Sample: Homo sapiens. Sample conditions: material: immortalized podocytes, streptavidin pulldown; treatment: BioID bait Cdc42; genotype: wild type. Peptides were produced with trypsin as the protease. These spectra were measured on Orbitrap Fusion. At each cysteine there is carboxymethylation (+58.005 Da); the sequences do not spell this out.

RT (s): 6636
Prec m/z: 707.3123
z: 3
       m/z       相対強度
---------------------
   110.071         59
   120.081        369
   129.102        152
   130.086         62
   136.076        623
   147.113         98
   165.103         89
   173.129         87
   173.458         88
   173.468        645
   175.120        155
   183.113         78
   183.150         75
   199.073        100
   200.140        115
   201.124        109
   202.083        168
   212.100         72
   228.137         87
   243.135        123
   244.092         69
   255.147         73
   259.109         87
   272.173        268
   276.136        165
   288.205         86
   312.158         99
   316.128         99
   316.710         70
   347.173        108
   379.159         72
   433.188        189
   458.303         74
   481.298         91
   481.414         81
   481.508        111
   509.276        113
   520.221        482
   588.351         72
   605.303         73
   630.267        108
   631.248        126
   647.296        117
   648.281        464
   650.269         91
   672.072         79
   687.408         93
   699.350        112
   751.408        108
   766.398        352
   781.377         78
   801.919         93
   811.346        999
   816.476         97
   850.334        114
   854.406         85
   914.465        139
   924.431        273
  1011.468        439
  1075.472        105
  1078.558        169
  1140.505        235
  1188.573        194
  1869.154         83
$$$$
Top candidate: NSNVDSSYLESLYQSCPR, 0.99
Molecular formula: C88H134N24O35S; Mass error: -0.6 ppm; Intensity explained: 49%; Bond coverage: 11 of 17; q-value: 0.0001; Protein: Zinc finger CCCH-type antiviral protein 1 (ZC3HAV1, Q7Z2W4); Location: 630-647; Protein's organism: Homo sapiens; Measured neutral mass: 2118.915 Da; Order not fixed by the main ion series: N1-S2, V4-L9
Explained peaks:
  175.12 y1
  272.17 y2
  433.19 y3
  520.22 y4
  648.28 y5
  811.35 y6
  924.43 y7
  1011.47 y8
  1140.51 y9
  202.08 b2
  316.13 b3
  255.15 y2-NH3
  630.27 y5-H2O
  631.25 y5-NH3
  850.33 b8-NH3
  173.13 int SL-CO
  183.11 int SL-H2O
  201.12 int SL
  243.14 int LE
  136.08 imm. Y